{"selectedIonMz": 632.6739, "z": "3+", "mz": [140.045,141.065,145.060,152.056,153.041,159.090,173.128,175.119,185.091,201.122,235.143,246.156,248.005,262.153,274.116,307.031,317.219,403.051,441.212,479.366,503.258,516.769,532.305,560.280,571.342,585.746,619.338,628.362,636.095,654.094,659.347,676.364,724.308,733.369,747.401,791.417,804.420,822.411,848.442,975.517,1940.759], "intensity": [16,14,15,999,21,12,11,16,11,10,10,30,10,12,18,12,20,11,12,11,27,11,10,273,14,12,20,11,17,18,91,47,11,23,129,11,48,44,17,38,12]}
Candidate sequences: {"KLDTIYGTTVANSSQLK[Carbamidomethyl]": "less likely"}
Observed mass: 1895.000 Da
Annotation:
| m/z | ion |
|---|---|
| 317.219 | y2 +LK[Carbamidomethyl] |
| 532.305 | y4 +SQ |
| 619.338 | y5 +S |
| 804.420 | y7 +AN |
| 571.342 | b5 |
| 791.417 | b7 +YG |
| 975.517 | b9-H2O |

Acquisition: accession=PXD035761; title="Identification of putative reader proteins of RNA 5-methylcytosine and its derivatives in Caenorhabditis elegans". Sample species: Caenorhabditis elegans. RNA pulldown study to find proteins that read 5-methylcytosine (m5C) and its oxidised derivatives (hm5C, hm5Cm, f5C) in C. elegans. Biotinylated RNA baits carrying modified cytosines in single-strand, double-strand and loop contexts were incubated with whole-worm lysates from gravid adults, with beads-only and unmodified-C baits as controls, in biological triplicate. Conditions of this sample: material: whole worm lysate, RNA bait pulldown; time: gravid adult; medium: NGM plates with E. coli HB101. The enzyme used for digestion was trypsin. Acquired on Q Exactive. Fragment peaks have been charge-reduced to 1+ wherever their charge could be determined.